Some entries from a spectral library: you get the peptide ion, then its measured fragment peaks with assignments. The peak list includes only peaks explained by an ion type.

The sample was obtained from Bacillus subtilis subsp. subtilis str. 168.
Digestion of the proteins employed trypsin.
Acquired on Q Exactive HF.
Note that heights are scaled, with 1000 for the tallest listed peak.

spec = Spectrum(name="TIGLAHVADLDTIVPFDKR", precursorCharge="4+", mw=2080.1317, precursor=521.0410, mass_to_charge=[110.072, 120.081, 175.119, 187.144, 201.124, 215.139, 229.118, 254.150, 272.160, 303.214, 331.684, 360.155, 566.305, 623.007, 660.700, 662.363, 761.430, 1106.581], i=[49, 63, 80, 1000, 50, 167, 41, 33, 52, 244, 221, 46, 27, 424, 31, 347, 70, 72], ion=["immonium H", "immonium F", "y1", "a2", "internal DL-CO", "b2", "internal DL", "b3-H2O", "b3", "y2", "y5(2+)", "internal PFD", "y15(3+)", "y17(3+)", "y18(3+)", "y5", "y6", "b11"])
How sure: fairly high

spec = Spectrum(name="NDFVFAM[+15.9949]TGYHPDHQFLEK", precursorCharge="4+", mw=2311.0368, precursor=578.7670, mass_to_charge=[110.072, 120.081, 129.102, 130.086, 136.076, 147.113, 191.118, 202.082, 213.051, 219.113, 219.149, 230.077, 235.108, 247.144, 258.145, 263.102, 276.155, 360.119, 377.145, 389.239, 476.213, 507.257, 563.927, 564.263, 612.951, 645.973, 685.827, 736.352, 800.864, 801.425, 809.870, 813.389, 845.388, 918.923, 1013.505], i=[152, 1000, 199, 51, 111, 116, 94, 137, 48, 80, 286, 316, 61, 139, 63, 44, 43, 47, 266, 31, 37, 39, 31, 46, 196, 85, 60, 169, 31, 39, 117, 54, 111, 136, 90], ion=["immonium H", "immonium F", "y1-H2O", "y1-NH3", "immonium Y", "y1", "internal FA-CO", "a2", "b2-NH3", "internal FA", "internal FV-CO", "b2", "internal DF-CO", "internal FV", "y2-H2O", "internal DF", "y2", "b3-NH3", "b3", "y3", "b4", "y8(2+)", "y14(3+)", "y14(3+) 13C", "y15(3+)", "y16(3+)", "y11(2+)", "y12(2+)", "y13-H2O(2+)", "y6", "y13(2+)", "y14-CH4SO(2+)", "y14(2+)", "y15(2+)", "y8"])
How sure: high